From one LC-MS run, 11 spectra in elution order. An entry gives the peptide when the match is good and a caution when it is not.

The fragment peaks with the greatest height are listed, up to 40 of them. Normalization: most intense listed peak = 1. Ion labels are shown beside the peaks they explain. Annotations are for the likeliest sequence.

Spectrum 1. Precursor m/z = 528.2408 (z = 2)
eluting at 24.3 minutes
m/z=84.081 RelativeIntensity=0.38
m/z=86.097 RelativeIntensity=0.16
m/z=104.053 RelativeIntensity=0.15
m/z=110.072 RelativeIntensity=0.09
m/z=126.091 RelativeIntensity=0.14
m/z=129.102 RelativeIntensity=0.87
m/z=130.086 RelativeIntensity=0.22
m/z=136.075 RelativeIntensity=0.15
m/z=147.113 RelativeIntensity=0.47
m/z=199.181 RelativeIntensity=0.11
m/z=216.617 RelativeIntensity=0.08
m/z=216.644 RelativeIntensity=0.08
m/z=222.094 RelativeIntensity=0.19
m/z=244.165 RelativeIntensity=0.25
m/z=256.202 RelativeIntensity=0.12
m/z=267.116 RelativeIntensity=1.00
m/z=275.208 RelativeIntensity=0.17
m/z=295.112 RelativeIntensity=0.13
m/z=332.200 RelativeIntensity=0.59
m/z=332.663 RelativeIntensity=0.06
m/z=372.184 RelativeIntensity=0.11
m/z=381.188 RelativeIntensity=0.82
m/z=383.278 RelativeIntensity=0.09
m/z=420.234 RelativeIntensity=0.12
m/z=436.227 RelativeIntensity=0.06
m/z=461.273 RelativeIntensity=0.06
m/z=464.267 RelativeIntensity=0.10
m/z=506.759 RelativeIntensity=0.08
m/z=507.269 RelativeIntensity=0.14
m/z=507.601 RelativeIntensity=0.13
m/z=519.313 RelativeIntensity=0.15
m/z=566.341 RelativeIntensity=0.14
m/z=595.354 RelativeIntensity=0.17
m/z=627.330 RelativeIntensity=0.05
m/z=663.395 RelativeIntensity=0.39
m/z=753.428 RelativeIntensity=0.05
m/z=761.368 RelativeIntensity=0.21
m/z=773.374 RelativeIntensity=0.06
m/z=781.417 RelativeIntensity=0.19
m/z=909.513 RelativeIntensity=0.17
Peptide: unidentified

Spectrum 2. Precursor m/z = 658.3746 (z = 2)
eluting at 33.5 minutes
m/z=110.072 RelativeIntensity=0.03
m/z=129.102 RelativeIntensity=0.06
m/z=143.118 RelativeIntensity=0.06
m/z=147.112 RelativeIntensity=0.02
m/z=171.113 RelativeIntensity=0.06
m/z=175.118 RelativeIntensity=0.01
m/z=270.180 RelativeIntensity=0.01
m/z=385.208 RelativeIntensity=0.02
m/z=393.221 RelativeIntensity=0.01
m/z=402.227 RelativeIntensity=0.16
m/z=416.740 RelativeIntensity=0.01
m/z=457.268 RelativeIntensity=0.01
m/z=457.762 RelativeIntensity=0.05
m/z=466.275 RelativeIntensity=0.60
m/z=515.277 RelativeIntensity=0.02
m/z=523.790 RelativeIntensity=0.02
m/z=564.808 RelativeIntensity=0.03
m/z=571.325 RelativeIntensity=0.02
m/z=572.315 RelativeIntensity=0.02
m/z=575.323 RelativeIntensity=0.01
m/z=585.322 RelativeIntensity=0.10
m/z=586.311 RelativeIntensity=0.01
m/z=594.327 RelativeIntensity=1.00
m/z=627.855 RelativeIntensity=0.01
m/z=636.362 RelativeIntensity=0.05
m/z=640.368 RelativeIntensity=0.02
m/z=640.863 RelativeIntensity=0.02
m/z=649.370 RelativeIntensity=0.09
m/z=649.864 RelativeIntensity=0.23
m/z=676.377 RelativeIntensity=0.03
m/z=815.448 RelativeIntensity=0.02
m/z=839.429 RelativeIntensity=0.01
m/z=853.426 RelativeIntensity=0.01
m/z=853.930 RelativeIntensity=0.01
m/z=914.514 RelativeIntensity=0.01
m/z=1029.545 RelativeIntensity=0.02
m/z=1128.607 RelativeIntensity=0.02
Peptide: unidentified

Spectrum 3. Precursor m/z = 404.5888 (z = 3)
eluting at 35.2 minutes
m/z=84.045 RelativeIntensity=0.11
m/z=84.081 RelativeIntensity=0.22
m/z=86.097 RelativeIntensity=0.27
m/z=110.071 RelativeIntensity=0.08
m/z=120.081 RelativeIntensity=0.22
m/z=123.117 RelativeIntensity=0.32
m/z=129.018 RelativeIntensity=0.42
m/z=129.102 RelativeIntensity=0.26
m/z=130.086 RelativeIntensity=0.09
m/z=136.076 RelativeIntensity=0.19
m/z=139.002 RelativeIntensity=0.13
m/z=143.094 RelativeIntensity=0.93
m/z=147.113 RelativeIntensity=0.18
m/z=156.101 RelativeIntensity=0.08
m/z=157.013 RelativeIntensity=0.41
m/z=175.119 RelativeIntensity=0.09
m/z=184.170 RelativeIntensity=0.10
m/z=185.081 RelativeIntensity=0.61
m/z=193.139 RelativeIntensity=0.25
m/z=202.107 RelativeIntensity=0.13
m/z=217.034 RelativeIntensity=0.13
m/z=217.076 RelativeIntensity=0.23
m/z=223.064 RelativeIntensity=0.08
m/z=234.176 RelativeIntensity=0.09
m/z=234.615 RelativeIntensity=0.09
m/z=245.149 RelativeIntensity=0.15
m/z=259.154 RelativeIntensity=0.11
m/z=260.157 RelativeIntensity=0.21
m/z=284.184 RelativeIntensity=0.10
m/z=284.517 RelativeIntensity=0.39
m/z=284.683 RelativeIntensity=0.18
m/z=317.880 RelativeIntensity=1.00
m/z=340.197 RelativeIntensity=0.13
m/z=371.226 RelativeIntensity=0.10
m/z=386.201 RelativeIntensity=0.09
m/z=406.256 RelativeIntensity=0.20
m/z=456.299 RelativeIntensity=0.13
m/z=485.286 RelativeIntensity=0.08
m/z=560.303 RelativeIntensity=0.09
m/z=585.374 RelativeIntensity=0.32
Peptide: unknown

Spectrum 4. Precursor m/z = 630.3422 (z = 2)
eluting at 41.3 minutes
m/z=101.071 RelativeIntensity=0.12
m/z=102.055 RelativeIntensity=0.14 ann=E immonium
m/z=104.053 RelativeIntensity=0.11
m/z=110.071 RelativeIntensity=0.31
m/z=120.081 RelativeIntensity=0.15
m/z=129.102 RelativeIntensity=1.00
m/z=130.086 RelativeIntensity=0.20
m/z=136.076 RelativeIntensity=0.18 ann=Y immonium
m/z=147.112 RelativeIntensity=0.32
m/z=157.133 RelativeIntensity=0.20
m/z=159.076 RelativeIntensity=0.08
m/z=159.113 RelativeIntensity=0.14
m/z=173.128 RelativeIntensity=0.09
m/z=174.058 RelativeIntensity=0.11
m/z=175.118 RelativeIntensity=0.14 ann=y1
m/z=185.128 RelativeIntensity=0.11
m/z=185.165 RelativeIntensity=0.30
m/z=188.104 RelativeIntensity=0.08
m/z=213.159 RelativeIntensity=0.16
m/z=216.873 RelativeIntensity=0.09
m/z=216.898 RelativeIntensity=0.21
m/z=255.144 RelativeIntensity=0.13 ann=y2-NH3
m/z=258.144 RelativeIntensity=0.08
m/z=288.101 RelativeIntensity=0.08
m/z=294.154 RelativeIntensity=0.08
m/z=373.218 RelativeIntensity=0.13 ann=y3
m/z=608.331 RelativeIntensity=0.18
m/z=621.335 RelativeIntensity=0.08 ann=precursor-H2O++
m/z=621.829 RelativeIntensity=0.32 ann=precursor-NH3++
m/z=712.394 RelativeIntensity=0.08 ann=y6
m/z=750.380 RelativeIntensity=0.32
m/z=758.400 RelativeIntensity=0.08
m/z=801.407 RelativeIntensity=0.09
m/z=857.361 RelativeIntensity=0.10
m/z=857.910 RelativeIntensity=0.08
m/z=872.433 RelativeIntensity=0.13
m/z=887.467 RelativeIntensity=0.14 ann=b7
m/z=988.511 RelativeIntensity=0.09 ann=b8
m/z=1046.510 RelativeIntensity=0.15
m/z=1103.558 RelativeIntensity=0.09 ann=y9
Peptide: RYEVPLETPR
Assignment confidence: 0.80
Close rivals: anything else - 0.20

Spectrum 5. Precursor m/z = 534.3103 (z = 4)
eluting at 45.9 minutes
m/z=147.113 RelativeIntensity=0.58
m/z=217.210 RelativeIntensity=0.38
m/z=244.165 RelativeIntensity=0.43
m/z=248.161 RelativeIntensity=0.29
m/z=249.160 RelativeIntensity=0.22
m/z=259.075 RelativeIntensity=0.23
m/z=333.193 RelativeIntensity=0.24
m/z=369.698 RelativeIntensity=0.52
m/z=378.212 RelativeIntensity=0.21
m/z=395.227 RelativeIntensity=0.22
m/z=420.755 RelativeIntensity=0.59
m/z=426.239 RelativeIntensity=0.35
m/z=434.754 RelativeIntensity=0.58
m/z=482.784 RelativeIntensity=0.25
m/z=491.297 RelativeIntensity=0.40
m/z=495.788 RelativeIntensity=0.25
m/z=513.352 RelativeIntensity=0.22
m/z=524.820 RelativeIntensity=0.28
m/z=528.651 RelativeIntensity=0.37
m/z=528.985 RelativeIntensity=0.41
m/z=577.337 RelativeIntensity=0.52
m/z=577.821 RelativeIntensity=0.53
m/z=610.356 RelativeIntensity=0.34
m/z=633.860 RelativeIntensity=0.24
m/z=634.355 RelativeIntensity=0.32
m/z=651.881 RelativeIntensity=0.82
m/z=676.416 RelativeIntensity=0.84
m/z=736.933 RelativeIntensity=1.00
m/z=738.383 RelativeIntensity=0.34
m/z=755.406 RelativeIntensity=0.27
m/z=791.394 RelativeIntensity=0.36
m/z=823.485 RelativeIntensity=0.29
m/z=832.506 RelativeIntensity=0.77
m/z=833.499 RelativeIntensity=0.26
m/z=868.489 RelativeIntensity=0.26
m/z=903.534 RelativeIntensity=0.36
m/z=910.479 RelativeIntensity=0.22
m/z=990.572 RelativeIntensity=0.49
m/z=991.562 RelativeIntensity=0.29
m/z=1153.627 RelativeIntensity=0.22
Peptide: unknown

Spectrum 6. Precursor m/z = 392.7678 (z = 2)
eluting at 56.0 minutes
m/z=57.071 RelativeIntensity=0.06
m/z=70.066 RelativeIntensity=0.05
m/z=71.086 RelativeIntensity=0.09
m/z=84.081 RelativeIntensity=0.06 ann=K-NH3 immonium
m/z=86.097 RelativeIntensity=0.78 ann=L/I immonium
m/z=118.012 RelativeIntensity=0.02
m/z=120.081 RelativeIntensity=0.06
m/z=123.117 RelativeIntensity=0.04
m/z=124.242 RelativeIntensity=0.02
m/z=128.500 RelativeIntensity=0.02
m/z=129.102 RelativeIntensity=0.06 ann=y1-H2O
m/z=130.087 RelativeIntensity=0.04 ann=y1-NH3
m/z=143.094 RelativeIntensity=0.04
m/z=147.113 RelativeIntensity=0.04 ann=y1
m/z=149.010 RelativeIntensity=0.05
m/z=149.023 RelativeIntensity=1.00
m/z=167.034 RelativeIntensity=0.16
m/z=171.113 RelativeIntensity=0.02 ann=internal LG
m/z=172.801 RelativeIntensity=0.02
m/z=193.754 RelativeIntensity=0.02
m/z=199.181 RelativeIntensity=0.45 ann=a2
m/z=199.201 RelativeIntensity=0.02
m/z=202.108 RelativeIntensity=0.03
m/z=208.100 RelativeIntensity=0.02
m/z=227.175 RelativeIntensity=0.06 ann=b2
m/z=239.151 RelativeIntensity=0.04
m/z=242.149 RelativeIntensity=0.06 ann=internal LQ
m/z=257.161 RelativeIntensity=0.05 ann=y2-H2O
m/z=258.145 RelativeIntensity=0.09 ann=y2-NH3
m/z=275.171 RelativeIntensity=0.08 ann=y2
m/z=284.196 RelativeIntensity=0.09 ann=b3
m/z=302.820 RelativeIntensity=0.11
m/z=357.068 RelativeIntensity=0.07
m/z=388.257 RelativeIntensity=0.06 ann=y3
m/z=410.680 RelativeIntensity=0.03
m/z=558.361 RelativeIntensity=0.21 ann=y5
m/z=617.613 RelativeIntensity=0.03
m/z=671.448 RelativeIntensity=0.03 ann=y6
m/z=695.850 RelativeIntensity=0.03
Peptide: LLGLLQK
Assignment confidence: 0.45
Close rivals: LLGILQK - 0.45
Leucine and isoleucine cannot be told apart here.

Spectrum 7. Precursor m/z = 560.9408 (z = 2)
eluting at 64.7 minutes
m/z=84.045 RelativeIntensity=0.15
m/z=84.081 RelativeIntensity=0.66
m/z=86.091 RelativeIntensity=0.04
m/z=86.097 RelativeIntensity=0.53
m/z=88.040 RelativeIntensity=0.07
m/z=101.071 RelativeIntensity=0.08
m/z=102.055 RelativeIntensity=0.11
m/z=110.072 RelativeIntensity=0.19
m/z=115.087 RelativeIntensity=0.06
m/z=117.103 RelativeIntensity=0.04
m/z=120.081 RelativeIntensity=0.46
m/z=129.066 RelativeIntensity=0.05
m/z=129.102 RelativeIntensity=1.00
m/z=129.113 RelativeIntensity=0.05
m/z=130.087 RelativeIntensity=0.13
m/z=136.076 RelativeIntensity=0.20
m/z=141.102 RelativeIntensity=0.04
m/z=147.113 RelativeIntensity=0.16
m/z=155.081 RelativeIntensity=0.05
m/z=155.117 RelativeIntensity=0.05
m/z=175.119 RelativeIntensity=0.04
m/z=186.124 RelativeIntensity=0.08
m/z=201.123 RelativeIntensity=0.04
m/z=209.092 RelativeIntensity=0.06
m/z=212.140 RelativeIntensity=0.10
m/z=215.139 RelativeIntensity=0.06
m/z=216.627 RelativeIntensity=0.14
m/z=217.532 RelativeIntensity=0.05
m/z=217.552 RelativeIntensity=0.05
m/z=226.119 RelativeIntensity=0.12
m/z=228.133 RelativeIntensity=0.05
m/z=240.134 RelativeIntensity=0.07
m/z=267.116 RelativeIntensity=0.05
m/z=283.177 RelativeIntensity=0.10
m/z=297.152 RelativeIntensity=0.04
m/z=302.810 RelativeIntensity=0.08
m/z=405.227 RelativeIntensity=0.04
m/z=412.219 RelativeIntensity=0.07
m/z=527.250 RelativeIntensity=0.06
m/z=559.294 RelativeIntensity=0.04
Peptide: not identified

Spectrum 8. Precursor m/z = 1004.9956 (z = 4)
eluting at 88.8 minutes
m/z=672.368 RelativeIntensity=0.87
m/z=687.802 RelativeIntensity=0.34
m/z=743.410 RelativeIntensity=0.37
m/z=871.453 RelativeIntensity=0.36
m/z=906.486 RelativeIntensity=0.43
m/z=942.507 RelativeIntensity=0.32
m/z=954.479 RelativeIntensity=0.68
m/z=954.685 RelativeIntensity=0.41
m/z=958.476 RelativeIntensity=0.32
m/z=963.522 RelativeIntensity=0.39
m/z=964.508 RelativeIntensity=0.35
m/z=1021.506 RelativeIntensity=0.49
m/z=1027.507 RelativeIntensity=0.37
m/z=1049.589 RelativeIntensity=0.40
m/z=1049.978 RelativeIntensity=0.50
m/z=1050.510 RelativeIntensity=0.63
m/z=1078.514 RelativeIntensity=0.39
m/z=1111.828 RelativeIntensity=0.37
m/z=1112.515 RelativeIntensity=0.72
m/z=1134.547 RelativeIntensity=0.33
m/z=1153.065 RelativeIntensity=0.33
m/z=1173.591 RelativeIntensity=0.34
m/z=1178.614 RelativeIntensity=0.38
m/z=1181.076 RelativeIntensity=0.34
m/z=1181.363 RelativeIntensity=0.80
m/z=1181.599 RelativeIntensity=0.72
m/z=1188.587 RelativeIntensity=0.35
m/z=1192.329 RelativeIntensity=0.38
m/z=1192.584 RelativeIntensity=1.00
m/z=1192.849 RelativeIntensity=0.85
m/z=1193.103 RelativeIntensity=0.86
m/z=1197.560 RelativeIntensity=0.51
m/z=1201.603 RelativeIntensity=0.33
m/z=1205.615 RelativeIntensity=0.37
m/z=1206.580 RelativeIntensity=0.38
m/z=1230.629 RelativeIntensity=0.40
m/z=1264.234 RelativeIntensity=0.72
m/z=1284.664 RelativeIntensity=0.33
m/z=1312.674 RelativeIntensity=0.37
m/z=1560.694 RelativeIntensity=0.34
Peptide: no confident match

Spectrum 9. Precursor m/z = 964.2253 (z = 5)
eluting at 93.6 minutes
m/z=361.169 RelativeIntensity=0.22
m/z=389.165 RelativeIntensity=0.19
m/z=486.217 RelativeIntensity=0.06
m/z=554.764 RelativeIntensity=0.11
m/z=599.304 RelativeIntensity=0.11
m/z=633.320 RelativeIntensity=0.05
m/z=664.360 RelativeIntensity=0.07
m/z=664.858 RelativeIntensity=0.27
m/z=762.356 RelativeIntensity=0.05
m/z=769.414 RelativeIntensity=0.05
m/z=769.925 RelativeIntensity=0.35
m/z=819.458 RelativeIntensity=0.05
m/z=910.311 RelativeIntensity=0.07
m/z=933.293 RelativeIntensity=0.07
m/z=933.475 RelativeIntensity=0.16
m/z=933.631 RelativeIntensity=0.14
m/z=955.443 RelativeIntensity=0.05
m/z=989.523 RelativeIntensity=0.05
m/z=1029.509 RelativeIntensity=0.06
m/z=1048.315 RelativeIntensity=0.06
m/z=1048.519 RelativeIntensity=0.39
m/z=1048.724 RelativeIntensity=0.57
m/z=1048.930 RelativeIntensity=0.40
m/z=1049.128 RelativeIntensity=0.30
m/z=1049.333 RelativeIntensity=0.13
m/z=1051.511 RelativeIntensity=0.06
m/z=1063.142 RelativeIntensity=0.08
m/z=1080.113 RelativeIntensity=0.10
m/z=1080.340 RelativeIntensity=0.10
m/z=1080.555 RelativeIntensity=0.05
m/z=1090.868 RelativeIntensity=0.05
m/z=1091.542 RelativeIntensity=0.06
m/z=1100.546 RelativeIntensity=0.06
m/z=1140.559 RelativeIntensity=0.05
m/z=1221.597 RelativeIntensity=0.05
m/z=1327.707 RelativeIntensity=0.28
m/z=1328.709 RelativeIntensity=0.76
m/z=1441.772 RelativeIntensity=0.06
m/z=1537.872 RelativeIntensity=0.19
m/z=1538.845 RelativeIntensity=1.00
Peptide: no peptide assigned

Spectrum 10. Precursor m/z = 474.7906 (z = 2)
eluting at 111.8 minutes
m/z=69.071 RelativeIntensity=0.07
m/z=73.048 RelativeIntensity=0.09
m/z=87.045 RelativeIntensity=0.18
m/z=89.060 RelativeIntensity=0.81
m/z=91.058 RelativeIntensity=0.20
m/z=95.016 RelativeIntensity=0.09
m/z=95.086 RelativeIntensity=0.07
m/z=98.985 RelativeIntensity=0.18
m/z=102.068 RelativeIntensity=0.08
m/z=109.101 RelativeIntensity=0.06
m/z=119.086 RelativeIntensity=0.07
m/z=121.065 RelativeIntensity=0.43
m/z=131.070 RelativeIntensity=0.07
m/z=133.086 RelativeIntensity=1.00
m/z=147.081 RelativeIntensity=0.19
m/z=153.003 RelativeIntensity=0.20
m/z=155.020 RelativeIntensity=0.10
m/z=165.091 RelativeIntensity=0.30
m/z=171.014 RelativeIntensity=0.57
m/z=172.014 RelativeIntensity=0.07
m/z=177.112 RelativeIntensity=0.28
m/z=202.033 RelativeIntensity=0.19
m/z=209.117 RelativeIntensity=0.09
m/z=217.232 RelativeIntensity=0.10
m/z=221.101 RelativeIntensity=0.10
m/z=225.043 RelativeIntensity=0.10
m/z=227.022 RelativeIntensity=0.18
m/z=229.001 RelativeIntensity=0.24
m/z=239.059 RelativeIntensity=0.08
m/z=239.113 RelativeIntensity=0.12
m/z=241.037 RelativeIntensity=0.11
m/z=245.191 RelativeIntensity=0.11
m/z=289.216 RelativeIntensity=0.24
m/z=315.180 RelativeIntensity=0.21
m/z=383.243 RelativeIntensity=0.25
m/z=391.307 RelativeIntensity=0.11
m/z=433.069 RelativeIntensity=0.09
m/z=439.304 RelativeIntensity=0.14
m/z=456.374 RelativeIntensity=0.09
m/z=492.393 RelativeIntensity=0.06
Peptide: no peptide assigned

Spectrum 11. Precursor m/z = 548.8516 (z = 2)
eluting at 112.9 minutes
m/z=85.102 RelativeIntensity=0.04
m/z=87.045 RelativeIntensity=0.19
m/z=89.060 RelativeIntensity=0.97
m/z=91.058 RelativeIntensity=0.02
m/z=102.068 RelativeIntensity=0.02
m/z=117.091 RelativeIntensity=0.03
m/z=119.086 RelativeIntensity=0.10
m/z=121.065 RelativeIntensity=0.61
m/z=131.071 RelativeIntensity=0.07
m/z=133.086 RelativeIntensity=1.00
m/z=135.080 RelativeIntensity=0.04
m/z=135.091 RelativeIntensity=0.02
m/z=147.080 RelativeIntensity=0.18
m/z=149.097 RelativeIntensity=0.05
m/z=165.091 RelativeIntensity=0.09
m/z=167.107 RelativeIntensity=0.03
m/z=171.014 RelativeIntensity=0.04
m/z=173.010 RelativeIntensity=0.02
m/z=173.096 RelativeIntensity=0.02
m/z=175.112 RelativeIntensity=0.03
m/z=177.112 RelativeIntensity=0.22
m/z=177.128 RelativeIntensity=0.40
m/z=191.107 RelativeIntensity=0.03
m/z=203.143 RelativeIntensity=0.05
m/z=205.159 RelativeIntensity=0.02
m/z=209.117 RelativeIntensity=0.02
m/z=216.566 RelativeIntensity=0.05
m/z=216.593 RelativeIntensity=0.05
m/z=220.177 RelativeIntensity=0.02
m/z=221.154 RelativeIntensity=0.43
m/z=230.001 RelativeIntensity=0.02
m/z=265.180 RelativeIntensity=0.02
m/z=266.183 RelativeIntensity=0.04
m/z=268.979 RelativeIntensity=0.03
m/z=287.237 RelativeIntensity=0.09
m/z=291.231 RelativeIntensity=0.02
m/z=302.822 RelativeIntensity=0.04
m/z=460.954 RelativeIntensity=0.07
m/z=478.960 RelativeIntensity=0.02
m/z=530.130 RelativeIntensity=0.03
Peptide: unidentified

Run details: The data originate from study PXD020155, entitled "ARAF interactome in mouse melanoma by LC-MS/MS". Sample: Mus musculus. Sample details: strain: NRAS-mutated mouse melanoma cells; material: cultured melanoma cells; medium: HAM F-12 with 10% fetal bovine serum; extract: anti-ARAF immunoprecipitation, on-bead tryptic digest. The proteins had been digested by trypsin. The mass spectrometer used was Q Exactive HF-X, with HCD as the fragmentation method.